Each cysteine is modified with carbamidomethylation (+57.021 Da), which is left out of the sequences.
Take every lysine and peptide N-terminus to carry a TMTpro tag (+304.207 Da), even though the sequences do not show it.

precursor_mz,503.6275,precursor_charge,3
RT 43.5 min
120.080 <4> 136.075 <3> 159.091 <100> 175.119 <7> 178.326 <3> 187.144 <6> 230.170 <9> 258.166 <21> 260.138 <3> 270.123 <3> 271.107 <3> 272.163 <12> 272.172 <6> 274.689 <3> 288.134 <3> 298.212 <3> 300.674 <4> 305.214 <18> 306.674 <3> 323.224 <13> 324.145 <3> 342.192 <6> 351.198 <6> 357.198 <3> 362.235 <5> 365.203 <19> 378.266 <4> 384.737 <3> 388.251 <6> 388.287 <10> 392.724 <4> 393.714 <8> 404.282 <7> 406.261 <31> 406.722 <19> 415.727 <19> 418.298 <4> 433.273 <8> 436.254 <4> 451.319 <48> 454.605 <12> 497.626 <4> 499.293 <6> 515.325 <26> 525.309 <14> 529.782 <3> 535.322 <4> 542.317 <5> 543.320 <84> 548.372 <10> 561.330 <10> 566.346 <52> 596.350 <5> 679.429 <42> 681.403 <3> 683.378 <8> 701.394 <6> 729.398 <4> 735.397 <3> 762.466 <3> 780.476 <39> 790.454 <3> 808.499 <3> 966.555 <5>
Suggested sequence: THWTLDK
Conf.: 0.99
Intensity explained: 70%
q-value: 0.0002
Stretches of unproven order: none
Fragment ions:
120.080 <4>(?) 136.075 <3>(?) 159.091 <100>(imm W) 175.119 <7>(?) 178.326 <3>(?) 187.144 <6>(?) 230.170 <9>(?) 258.166 <21>(?) 260.138 <3>(int WT-CO) 270.123 <3>(int WT-H2O) 271.107 <3>(?) 272.163 <12>(b2(2+)) 272.172 <6>(?) 274.689 <3>(?) 288.134 <3>(int WT) 298.212 <3>(?) 300.674 <4>(?) 305.214 <18>(intact tag) 306.674 <3>(?) 323.224 <13>(?) 324.145 <3>(int HW) 342.192 <6>(?) 351.198 <6>(?) 357.198 <3>(?) 362.235 <5>(?) 365.203 <19>(b3(2+)) 378.266 <4>(a1) 384.737 <3>(?) 388.251 <6>(?) 388.287 <10>(?) 392.724 <4>(?) 393.714 <8>(?) 404.282 <7>(?) 406.261 <31>(b1) 406.722 <19>(b4-H2O(2+)) 415.727 <19>(b4(2+)) 418.298 <4>(?) 433.273 <8>(?) 436.254 <4>(?) 451.319 <48>(y1) 454.605 <12>(?) 497.626 <4>(precursor-H2O(3+)) 499.293 <6>(?) 515.325 <26>(a2) 525.309 <14>(b2-H2O) 529.782 <3>(b6(2+)) 535.322 <4>(?) 542.317 <5>(?) 543.320 <84>(b2) 548.372 <10>(?) 561.330 <10>(?) 566.346 <52>(y2) 596.350 <5>(?) 679.429 <42>(y3) 681.403 <3>(?) 683.378 <8>(?) 701.394 <6>(?) 729.398 <4>(b3) 735.397 <3>(?) 762.466 <3>(y4-H2O) 780.476 <39>(y4) 790.454 <3>(?) 808.499 <3>(?) 966.555 <5>(y5)

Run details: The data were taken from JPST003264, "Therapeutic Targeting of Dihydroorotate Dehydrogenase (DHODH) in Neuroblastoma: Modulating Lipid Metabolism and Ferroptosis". The sample originates from Homo sapiens. Cells lysed in SDC/SLS phase-transfer buffer, reduced, alkylated, Lys-C/trypsin digested, TMTpro 18-plex labelled, pooled, high-pH reversed-phase fractionated into 8 fractions; nano-LC C18 50 min gradient, Orbitrap Fusion Lumos DDA HCD MS2. Experimental condition: strain: SK-N-BE(2)C; material: cells; medium: DMEM with 10% fetal bovine serum; mixed conditions: Regorafenib vs DMSO vehicle, DHODH shRNA knockdown vs LacZ control; fraction: fraction 7. The protease used was trypsin. Run on Orbitrap Fusion Lumos, fragmented with HCD.